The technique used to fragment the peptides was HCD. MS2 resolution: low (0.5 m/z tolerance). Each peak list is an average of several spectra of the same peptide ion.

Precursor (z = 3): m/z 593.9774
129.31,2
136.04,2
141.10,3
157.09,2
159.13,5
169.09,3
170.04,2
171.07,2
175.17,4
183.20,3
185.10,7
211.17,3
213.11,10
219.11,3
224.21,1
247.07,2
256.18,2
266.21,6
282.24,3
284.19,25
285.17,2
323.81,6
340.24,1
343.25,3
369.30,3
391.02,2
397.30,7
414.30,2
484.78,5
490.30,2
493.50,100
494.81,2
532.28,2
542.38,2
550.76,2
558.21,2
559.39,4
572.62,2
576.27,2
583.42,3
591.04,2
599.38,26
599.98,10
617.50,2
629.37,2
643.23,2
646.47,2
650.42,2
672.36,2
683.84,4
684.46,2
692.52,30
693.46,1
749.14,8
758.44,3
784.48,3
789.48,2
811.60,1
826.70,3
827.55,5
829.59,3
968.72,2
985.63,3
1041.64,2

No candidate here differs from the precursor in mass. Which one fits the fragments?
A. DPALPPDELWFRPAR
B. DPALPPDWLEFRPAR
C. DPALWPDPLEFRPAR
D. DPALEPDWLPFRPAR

C, which is DPALWPDPLEFRPAR.

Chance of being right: 99%
Peak labels:
y8^2: 493.50
y11^2: 692.52
y10^2: 599.38
b3: 284.19
b2: 213.11
y12^2: 749.14
b4: 397.30
a2: 185.10
b3-H2O: 266.21
imm(W): 159.13
y1: 175.17
y6-NH3: 758.44
y13^2: 784.48
b5: 583.42
a4: 369.30
y8: 985.63
y3: 343.25
y9^2: 550.76
y5-NH3: 629.37
a3: 256.18